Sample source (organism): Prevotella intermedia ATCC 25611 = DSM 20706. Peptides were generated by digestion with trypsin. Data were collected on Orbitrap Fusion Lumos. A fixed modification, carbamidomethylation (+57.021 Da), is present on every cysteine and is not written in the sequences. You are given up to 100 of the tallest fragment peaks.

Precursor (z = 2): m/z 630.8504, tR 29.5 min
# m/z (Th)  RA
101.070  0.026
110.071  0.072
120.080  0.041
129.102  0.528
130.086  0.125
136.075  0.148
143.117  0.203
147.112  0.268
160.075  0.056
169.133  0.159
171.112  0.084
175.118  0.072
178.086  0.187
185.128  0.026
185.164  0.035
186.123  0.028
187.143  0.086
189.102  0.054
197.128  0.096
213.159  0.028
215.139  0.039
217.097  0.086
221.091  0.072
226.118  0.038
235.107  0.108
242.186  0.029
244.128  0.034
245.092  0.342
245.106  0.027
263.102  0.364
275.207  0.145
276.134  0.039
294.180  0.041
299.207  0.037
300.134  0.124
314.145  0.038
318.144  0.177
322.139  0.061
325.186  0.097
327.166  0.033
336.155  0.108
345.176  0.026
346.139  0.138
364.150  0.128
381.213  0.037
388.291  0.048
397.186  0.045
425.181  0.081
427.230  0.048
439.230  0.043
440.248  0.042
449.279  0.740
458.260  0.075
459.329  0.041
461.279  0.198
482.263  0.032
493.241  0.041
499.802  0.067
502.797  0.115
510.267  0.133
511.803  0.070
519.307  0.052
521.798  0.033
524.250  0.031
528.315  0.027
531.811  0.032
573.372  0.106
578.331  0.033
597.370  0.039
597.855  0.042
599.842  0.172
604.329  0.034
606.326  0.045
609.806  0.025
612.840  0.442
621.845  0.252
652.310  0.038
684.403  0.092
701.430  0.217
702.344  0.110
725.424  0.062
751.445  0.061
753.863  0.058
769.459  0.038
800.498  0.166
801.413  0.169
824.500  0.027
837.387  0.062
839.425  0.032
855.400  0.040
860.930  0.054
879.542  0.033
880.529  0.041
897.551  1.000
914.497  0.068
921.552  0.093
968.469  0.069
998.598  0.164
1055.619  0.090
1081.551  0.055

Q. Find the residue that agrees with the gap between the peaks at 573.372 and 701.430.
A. gap=128.058; residue=glutamine (Q); residue mass=128.059

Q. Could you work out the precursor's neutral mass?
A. The neutral mass is 1259.686 Da, from (m/z − 1.00728) × 2.

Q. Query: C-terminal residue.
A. K, that is, lysine.

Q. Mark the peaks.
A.
mz,ion
897.551,y8
449.279,y8^2
129.102,y1-H2O
263.102,b2
245.092,b2-H2O
147.112,y1
621.845,precursor-H2O^2
701.430,y6
178.086,a1
800.498,y7
998.598,y9
169.133,PV-CO internal
136.075,imm. Y
275.207,y2
346.139,b3-H2O
510.267,PVQNA internal
364.150,b3
130.086,y1-NH3
235.107,a2
336.155,a3
573.372,y5
325.186,PVQ internal
197.128,PV internal
684.403,y6-NH3
1055.619,y10
499.802,y9^2
519.307,y10-H2O^2
388.291,y3
427.230,QNAL internal
439.230,PVQN internal
880.529,y8-NH3
459.329,y4
855.400,b8-H2O
314.145,QNA internal
242.186,LK internal
528.315,y10^2
185.128,AL internal
101.070,imm. Q

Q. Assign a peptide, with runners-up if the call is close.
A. (+42.01)-YGTPVQNALKK
How sure: 0.85
Next best: none found

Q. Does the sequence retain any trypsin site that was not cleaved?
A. 1, on the C-terminal side of K10.

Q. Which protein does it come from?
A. FprA family A-type flavoprotein (CTM58_06920, A0A2M8TV93), residues 200 to 210; the same sequence is also encoded elsewhere (other genes: 11).